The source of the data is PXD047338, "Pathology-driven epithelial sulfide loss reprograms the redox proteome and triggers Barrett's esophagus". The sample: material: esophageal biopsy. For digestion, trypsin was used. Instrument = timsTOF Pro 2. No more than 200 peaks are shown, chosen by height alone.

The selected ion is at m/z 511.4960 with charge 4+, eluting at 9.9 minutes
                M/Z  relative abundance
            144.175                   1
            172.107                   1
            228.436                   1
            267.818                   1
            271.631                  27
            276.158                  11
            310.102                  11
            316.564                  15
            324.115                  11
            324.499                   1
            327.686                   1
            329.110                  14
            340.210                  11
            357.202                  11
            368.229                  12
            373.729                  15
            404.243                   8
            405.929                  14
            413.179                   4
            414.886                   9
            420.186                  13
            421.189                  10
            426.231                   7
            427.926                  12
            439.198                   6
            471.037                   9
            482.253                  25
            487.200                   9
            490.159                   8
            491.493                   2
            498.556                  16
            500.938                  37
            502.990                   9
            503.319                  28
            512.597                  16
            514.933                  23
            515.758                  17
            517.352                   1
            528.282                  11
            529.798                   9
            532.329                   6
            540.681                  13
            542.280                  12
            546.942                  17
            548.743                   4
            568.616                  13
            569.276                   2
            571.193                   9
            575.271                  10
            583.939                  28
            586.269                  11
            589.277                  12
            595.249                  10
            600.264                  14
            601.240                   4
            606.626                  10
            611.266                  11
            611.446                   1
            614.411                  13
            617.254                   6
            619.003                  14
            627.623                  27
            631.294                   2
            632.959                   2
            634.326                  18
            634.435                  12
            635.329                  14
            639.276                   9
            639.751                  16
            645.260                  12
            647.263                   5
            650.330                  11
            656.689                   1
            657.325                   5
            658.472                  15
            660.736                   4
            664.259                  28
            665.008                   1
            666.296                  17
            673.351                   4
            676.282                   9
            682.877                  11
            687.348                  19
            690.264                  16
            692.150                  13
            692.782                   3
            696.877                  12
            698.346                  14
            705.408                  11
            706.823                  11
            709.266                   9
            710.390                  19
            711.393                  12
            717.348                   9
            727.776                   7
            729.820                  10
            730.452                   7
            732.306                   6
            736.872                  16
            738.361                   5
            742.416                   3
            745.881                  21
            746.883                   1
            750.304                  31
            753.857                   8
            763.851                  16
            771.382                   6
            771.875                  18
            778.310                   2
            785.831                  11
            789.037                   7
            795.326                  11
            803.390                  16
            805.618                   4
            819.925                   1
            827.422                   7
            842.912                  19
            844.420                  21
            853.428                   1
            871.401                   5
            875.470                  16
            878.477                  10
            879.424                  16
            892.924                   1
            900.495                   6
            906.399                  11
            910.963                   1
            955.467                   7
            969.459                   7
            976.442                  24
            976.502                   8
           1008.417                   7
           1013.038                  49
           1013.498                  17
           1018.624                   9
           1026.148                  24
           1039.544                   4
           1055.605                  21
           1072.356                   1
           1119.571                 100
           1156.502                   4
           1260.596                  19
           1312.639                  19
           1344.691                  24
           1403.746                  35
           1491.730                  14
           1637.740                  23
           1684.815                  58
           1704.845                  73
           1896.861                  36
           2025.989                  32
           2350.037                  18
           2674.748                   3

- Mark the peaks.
  276.158	y2 +EK
404.243	y3 +K
503.319	y4 +V
373.729	y6(2+) +DK
875.470	y7 +E
1119.571	y9 +PM(+15.99)
745.881	y12(2+) +ENK
803.390	y13(2+) +D
606.626	y15(3+) +DP
1896.861	b16
632.959	b16(3+)
1344.691	y11-NH3
736.872	y12-H2O(2+)
1684.815	y14-H2O
842.912	y14-H2O(2+)
324.115	b3-NH3
420.186	b4-H2O
664.259	b6-H2O
778.310	b7-H2O
906.399	b8-H2O

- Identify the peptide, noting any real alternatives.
  #1 QPDPDENKPM(+15.99)EDKVKEK	near certain

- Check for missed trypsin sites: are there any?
  Yes: after K13 and K15 (2 in all).